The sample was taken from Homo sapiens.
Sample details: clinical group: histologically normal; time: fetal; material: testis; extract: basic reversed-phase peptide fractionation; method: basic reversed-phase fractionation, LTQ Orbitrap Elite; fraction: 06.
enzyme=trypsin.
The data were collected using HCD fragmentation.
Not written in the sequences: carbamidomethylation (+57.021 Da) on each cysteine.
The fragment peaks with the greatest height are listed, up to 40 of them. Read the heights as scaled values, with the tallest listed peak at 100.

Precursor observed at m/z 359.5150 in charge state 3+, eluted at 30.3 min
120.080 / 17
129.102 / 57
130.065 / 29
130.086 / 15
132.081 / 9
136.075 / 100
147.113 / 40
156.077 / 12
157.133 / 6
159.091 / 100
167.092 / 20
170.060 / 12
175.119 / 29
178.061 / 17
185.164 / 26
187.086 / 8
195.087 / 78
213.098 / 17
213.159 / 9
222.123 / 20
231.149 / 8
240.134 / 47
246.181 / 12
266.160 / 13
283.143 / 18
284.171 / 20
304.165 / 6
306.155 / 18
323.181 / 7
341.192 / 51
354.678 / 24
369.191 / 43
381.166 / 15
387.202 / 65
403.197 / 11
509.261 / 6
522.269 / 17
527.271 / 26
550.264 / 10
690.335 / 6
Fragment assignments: {"120.080": "F immonium", "129.102": "y1-H2O+", "130.086": "y1-NH3+", "136.075": "Y immonium", "147.113": "y1+", "159.091": "W immonium", "167.092": "internal GH-CO", "195.087": "internal GH", "222.123": "b2-H2O+", "240.134": "b2+", "266.160": "y2-H2O+", "284.171": "y2+", "323.181": "y3-H2O+", "341.192": "y3+", "369.191": "b3-H2O+", "381.166": "internal WGH", "387.202": "b3+", "509.261": "y4-H2O+", "522.269": "a4+", "527.271": "y4+", "550.264": "b4+", "690.335": "y5+"}
First choice: (pyro)-QKFYWGHK, very high, 99%
PTMs: cyclisation to pyroglutamate on the N-terminus; Theoretical neutral mass: 1075.5240 Da; Precursor mass error: -0.7 ppm; Species: Homo sapiens; Measured neutral mass: 1075.523 Da; Residues whose order the peaks leave open: Q1-K2